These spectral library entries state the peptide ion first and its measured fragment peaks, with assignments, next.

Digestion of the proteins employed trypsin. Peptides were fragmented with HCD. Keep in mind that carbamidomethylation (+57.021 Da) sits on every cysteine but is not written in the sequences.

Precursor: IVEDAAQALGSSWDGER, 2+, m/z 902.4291
- 175.1186 / 75 = y1
- 178.3153 / 160
- 178.3220 / 106
- 185.1645 / 227 = a2
- 200.1027 / 34 = internal AQ
- 213.1594 / 197 = b2
- 229.1180 / 42 = internal VE
- 245.0766 / 33 = internal ED
- 258.1079 / 36 = internal DAA
- 271.1396 / 41 = internal AAQ
- 298.1027 / 33 = internal EDA-H2O
- 300.1553 / 26
- 316.1136 / 70 = internal EDA
- 342.1767 / 26 = internal AAQA
- 342.2023 / 40 = b3
- 344.1448 / 73 = internal VED
- 361.1825 / 308 = y3
- 369.1397 / 41
- 371.1927 / 30
- 386.1667 / 34 = internal DAAQ
- 387.1509 / 57 = internal EDAA
- 415.1817 / 69 = internal VEDA
- 429.1980 / 35
- 455.2612 / 29
- 457.2039 / 34
- 457.2292 / 68 = b4
- 476.2098 / 54 = y4
- 483.2446 / 31
- 486.2193 / 86
- 497.1987 / 40
- 500.2346 / 51
- 500.2709 / 51 = a5
- 515.2095 / 34
- 528.2653 / 70 = b5
- 554.2820 / 29
- 568.2344 / 26
- 571.3073 / 26 = a6
- 581.2928 / 28 = b6-H2O
- 586.2457 / 36
- 599.3029 / 104 = b6
- 614.2778 / 30
- 662.2882 / 72 = y5
- 685.3141 / 62
- 699.3298 / 38
- 727.3608 / 73 = b7
- 749.3204 / 159 = y6
- 798.3981 / 146 = b8
- 836.3522 / 208 = y7
- 875.3642 / 42 = y8-H2O
- 893.3736 / 999 = y8
- 988.4470 / 27 = y9-H2O
- 1006.4574 / 681 = y9
- 1059.4867 / 28 = y10-H2O
- 1077.4940 / 724 = y10
- 1187.5432 / 44 = y11-H2O
- 1188.5271 / 124 = y11-NH3
- 1205.5522 / 465 = y11
- 1241.5525 / 29
- 1276.5887 / 420 = y12
- 1347.6252 / 173 = y13
- 1445.6316 / 28 = y14-NH3
- 1462.6516 / 157 = y14
- 1573.6785 / 30 = y15-H2O
- 1591.6935 / 182 = y15
Certainty: 99%

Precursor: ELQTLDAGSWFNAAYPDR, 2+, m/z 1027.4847
- 163.2908 / 28
- 175.1187 / 158 = y1
- 178.3142 / 39
- 178.3209 / 77
- 185.0919 / 24 = internal PD-CO
- 197.1282 / 80
- 212.1027 / 85 = internal QT-H2O
- 213.0868 / 30 = internal PD
- 215.1387 / 111 = a2
- 225.1231 / 81 = b2-H2O
- 230.1133 / 67 = internal QT
- 242.1497 / 52 = internal LQ
- 243.1337 / 51 = b2
- 325.1867 / 70
- 326.1708 / 59
- 330.1657 / 26 = internal TLD
- 343.1975 / 36 = a3
- 353.1816 / 166 = b3-H2O
- 370.1719 / 38 = y3-NH3
- 371.1922 / 123 = b3
- 387.1984 / 697 = y3
- 436.2188 / 199
- 437.2027 / 23
- 439.2549 / 52
- 440.2137 / 47
- 441.1975 / 40
- 454.2293 / 231 = b4-H2O
- 458.2246 / 62 = internal QTLD
- 472.2398 / 110 = b4
- 512.2349 / 30
- 522.2922 / 22
- 549.3026 / 72
- 550.2614 / 339 = y4
- 567.3132 / 94 = b5-H2O
- 585.3236 / 26 = b5
- 621.2985 / 172 = y5
- 664.3297 / 37
- 682.3398 / 49 = b6-H2O
- 692.3355 / 121 = y6
- 700.3516 / 40 = b6
- 753.3774 / 54 = b7-H2O
- 771.3879 / 24 = b7
- 806.3781 / 200 = y7
- 810.3981 / 28 = b8-H2O
- 888.4080 / 23
- 897.4183 / 62
- 953.4459 / 314 = y8
- 1139.5245 / 293 = y9
- 1195.5768 / 25
- 1226.5560 / 276 = y10
- 1265.5675 / 30 = y11-H2O
- 1266.5581 / 30 = y11-NH3
- 1283.5774 / 832 = y11
- 1307.6617 / 26
- 1308.6628 / 30
- 1354.6140 / 561 = y12
- 1415.6545 / 28 = b13-H2O
- 1451.6311 / 43 = y13-H2O
- 1452.6216 / 60 = y13-NH3
- 1469.6403 / 999 = y13
- 1582.7238 / 293 = y14
- 1665.7623 / 30 = y15-H2O
- 1683.7705 / 314 = y15
- 1794.8044 / 24 = y16-NH3
Certainty: 99%

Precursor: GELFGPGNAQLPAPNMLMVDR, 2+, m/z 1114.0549
- 175.1184 / 48 = y1
- 178.3135 / 19
- 178.3200 / 101
- 187.0708 / 23 = b2
- 269.1238 / 27 = internal PGN
- 290.1452 / 32 = y2
- 300.1547 / 58 = b3
- 326.1453 / 21 = internal GPGN
- 340.1609 / 22 = internal PGNA
- 380.1557 / 24
- 389.2134 / 30 = y3
- 397.1823 / 33
- 468.2191 / 36 = internal PGNAQ
- 491.1873 / 14
- 508.2142 / 24
- 520.2538 / 55 = y4
- 525.2406 / 28
- 526.2245 / 14
- 564.2761 / 26
- 581.3030 / 33 = internal PGNAQL
- 604.2710 / 21
- 621.2983 / 36
- 633.3375 / 26 = y5
- 634.3350 / 27
- 638.3245 / 30
- 640.3082 / 18 = b7-H2O
- 727.3402 / 15
- 747.4164 / 21
- 755.3375 / 26 = b8-NH3
- 764.3787 / 16 = y6
- 768.3673 / 26
- 772.3618 / 13 = b8
- 785.3933 / 20 = y14²⁺
- 808.3621 / 14
- 826.3726 / 50 = b9-NH3
- 843.3981 / 41 = b9
- 862.4329 / 60 = y16²⁺
- 890.9443 / 45 = y17²⁺
- 953.4442 / 14 = b10-H2O
- 954.4324 / 33 = b10-NH3
- 959.5687 / 14
- 969.4510 / 16
- 971.4551 / 23 = b10
- 975.4733 / 195 = y8
- 1039.5223 / 16
- 1046.5096 / 38 = y9
- 1066.5295 / 23 = b11-H2O
- 1067.5162 / 47 = b11-NH3
- 1084.5403 / 48 = b11
- 1105.0516 / 28 = p-H2O²⁺
- 1126.5381 / 19 = y10-NH3
- 1143.5627 / 999 = y10
- 1252.6296 / 16 = b13
- 1256.6461 / 227 = y11
- 1316.7208 / 17
- 1367.6808 / 51 = y12-NH3
- 1384.7036 / 130 = y12
- 1455.7407 / 120 = y13
- 1555.8467 / 87
- 1569.7847 / 33 = y14
- 1626.8040 / 16 = y15
- 1627.8090 / 18 = y15 isotope
- 1723.8568 / 55 = y16
- 1780.8783 / 59 = y17
Certainty: 99%

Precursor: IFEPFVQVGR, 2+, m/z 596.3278
- 110.0711 / 111
- 120.0806 / 305 = imm(F)
- 129.1021 / 104
- 131.1177 / 153
- 136.0755 / 123
- 143.1177 / 85
- 147.1126 / 64
- 175.1187 / 95 = y1
- 178.3152 / 122
- 178.3219 / 84
- 200.1391 / 71
- 204.1340 / 69
- 217.1332 / 104
- 221.1281 / 218
- 228.1339 / 97
- 233.1645 / 399 = a2
- 245.1281 / 83
- 246.1268 / 69
- 249.1230 / 153
- 261.1594 / 262 = b2
- 274.1215 / 97
- 275.1248 / 127
- 277.1179 / 88
- 341.2180 / 247
- 342.1768 / 99
- 376.6768 / 83
- 385.1713 / 63
- 401.7319 / 227 = y7²⁺
- 432.2199 / 62
- 432.7082 / 163
- 458.2717 / 100
- 459.2678 / 253 = y4
- 480.2448 / 95
- 483.2327 / 211
- 490.2162 / 70
- 519.2515 / 104
- 539.7745 / 102
- 558.3351 / 120 = y5
- 563.2928 / 100
- 613.3083 / 138
- 645.3052 / 65
- 653.2781 / 128
- 653.8174 / 100
- 661.2823 / 62
- 672.4033 / 106
- 673.4059 / 125
- 705.4034 / 107 = y6
- 712.3768 / 138
- 747.3775 / 249
- 752.3458 / 276
- 767.3561 / 127
- 802.4559 / 999 = y7
- 820.4741 / 74
- 844.4548 / 96
- 846.3973 / 75
- 851.4146 / 184
- 864.4083 / 731
- 916.5236 / 229
- 917.5266 / 760
- 931.4980 / 323 = y8
- 943.5231 / 123
- 963.4592 / 71
- 965.4564 / 162
- 1078.5594 / 133 = y9
Certainty: 99%